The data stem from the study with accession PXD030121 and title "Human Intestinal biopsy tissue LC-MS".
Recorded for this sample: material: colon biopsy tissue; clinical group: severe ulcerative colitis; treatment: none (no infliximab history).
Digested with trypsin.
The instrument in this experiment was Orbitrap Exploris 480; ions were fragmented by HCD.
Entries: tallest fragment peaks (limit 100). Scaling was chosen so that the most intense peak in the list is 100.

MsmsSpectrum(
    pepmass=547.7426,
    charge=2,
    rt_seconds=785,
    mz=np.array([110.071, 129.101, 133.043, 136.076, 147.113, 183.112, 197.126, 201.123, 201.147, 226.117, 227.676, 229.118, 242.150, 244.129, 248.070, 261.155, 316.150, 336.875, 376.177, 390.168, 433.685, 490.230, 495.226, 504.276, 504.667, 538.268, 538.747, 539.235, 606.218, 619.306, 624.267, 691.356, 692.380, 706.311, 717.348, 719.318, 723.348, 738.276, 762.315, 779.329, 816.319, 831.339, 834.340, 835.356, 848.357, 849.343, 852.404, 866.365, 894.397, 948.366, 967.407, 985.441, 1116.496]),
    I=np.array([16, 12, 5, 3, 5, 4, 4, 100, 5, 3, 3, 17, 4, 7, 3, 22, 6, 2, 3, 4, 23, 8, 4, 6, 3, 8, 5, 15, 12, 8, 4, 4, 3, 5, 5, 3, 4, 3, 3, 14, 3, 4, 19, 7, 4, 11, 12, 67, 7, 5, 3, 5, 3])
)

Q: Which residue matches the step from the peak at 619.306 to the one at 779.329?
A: That is a gap of 160.023, so it matches cysteine (C) with carbamidomethylation (residue mass 160.031).

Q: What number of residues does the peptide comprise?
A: Peptide length = 9 residues.

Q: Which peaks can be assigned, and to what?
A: y1 at 147.113, y2 at 261.155, y3 at 376.177, y4 at 504.276, y5 at 619.306, y6 at 779.329, y6²⁺ at 390.168, y7 at 866.365, y7²⁺ at 433.685, y8²⁺ at 490.230, b2 at 229.118, b3 at 316.150, b7 at 834.340, b8 at 948.366, y1-H2O at 129.101, y2-NH3 at 244.129, y6-NH3 at 762.315, y7-H2O at 848.357, y7-NH3 at 849.343, b7-H2O at 816.319, a2 at 201.123, precursor-H2O²⁺ at 538.747, precursor-NH3²⁺ at 539.235, int SC(cam) at 248.070, C(cam) immonium at 133.043

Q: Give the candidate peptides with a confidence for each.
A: DISC(cam)DKDNK
Estimated confidence: 0.99

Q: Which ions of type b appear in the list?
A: b2, b3, b7 and b8.

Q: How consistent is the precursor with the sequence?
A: By calculation the m/z is 547.7428, which means an error of -0.3 ppm.